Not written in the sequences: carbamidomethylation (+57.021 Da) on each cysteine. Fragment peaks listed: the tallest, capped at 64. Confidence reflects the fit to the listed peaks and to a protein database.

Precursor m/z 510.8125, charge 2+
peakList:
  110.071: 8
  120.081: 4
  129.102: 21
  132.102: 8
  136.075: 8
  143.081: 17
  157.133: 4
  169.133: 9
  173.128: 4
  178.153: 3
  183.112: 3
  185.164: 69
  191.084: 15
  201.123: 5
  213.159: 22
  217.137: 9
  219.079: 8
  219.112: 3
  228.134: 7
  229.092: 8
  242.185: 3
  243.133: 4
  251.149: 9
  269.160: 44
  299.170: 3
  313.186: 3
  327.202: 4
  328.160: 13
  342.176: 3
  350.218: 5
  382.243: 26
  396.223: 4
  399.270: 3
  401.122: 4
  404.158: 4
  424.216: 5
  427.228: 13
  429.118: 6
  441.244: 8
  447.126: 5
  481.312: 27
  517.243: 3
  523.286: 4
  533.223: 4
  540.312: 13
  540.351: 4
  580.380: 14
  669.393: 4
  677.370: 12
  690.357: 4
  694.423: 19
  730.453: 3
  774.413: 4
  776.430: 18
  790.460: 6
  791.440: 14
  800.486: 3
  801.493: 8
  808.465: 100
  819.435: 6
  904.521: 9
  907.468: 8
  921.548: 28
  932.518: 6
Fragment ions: 132.102 = y1 | 269.160 = y2 | 382.243 = y3 | 481.312 = y4 | 580.380 = y5 | 694.423 = y6 | 808.465 = y7 | 921.548 = y8 | 213.159 = b2 | 327.202 = b3 | 441.244 = b4 | 540.312 = b5 | 251.149 = y2-H2O | 791.440 = y7-NH3 | 396.223 = y7-NH3++ | 904.521 = y8-NH3 | 424.216 = b4-NH3 | 523.286 = b5-NH3 | 185.164 = a2 | 228.134 = internal LN | 229.092 = internal NN | 313.186 = internal NVV | 328.160 = internal NNV | 342.176 = internal LNN | 350.218 = internal VIH | 427.228 = internal NNVV | 110.071 = imm(H)
Candidates:
1. VLNNVVIHL, confident
Mods: none; Elemental formula: C47H81N13O12; Calculated monoisotopic mass: 1019.6128 Da; Precursor error: -2.3 ppm; Bond coverage: 8 of 8; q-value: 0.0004; Protein match: Huntingtin (HTT, P42858); Protein positions: 907-915; Observed mass: 1019.610 Da; Residues the ladder does not order: none

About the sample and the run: The study looks for mycobacterial peptides presented by HLA molecules on THP-1 macrophages infected with BCG, to find new tuberculosis vaccine antigens. HLA class I (W6/32) peptides were eluted from infected cells under several conditions (live or heat-killed BCG, with or without IFN-gamma plus anti-IL10, harvested at 1 or 7 days). Each sample was split into two HPLC fraction pools. Sample details: organism: Homo sapiens infected with Mycobacterium bovis BCG; strain: THP-1; material: macrophage-like cells (PMA-differentiated); treatment: infection with BCG-GFP; extract: HLA class I-bound peptides (W6/32 immunoprecipitation); fraction: pooled odd HPLC fractions. There was no protease digestion in this experiment. Spectra from Orbitrap Fusion Lumos.